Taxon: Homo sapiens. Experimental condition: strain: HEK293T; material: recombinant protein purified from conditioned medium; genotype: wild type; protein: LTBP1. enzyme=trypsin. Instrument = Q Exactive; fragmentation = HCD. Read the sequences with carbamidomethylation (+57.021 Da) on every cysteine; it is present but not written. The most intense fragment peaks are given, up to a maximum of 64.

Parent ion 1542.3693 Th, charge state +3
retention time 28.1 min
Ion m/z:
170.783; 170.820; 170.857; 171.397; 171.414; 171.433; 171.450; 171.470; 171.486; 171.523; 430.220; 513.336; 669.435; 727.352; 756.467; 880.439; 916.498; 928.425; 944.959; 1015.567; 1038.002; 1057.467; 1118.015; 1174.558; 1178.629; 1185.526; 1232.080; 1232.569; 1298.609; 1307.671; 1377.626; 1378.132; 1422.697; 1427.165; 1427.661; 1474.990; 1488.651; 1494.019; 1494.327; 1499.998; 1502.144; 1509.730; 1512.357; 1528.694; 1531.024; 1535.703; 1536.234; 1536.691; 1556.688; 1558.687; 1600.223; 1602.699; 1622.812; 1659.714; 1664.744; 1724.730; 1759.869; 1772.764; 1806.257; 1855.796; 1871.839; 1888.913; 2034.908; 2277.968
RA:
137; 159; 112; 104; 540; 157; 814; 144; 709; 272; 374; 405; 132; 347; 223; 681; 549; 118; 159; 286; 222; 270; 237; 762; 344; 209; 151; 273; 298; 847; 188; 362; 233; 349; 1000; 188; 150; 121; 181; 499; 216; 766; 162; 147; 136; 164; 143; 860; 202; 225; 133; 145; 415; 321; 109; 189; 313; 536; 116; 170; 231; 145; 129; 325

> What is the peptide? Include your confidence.
1) CIRPAESNEQIEETDVYQDLCWEHLSDEYVCSRPLVGK | 99%

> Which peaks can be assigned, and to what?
[(430.220, "b3"), (513.336, "y5"), (669.435, "y6"), (727.352, "b6"), (756.467, "y7"), (880.439, "y15²⁺"), (916.498, "y8"), (928.425, "b8"), (944.959, "y16²⁺"), (1015.567, "y9"), (1038.002, "y17²⁺"), (1057.467, "b9"), (1118.015, "y18²⁺"), (1174.558, "y19²⁺"), (1178.629, "y10"), (1185.526, "b10"), (1232.080, "y20²⁺"), (1298.609, "b11"), (1307.671, "y11"), (1377.626, "y22²⁺"), (1378.132, "y22²⁺ M+1"), (1422.697, "y12"), (1427.165, "y23²⁺"), (1427.661, "b12"), (1502.144, "b24²⁺"), (1509.730, "y13"), (1528.694, "a13"), (1536.691, "p-NH3³⁺"), (1556.688, "b13"), (1558.687, "b25²⁺"), (1622.812, "y14"), (1659.714, "b27²⁺"), (1759.869, "y15"), (1772.764, "b15"), (1871.839, "b16"), (1888.913, "y16"), (2034.908, "b17"), (2277.968, "b19")]